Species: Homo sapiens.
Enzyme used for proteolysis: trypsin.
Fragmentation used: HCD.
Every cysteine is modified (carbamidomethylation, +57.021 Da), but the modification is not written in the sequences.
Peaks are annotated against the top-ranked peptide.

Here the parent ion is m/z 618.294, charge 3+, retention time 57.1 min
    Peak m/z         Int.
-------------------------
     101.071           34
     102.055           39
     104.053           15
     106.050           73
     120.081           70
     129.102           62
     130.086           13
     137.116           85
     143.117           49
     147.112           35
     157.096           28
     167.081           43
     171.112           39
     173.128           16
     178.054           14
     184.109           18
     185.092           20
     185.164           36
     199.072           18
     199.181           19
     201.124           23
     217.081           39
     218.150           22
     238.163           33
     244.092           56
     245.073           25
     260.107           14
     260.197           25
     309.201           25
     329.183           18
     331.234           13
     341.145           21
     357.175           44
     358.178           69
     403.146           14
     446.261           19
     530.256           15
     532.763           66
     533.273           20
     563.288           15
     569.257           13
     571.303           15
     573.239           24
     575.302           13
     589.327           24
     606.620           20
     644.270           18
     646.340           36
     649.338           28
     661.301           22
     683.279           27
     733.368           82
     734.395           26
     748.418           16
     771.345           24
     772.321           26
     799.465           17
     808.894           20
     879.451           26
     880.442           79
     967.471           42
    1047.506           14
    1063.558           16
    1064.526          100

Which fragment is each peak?
y1 (147.112); y2 (218.150); y3 (331.234); y4 (446.261); y5 (575.302); y6 (646.340); y7 (733.368); y8 (880.442); y9 (967.471); y10 (1064.526); y10^2 (532.763); b2 (260.107); b6 (661.301); y1-H2O (129.102); y1-NH3 (130.086); y2-NH3 (201.124); y10-NH3 (1047.506); b5-NH3 (573.239); b6-NH3 (644.270); b7-H2O (771.345); b7-NH3 (772.321); a1 (101.071); internal-PS-CO (157.096); internal-PS-H2O (167.081); internal-PS (185.092); internal-SAED (403.146); imm E (102.055); imm M (104.053); imm F (120.081)

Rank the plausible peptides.
QMSKDAQPSFSAEDIAK (99%)

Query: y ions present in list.
y1, y2, y3, y4, y5, y6, y7, y8, y9 and y10.

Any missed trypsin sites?
The sequence shows 1: after K4.

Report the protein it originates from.
DNA replication licensing factor MCM3 (MCM3, P25205), residues 267 to 283.

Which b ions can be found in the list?
b2 and b6.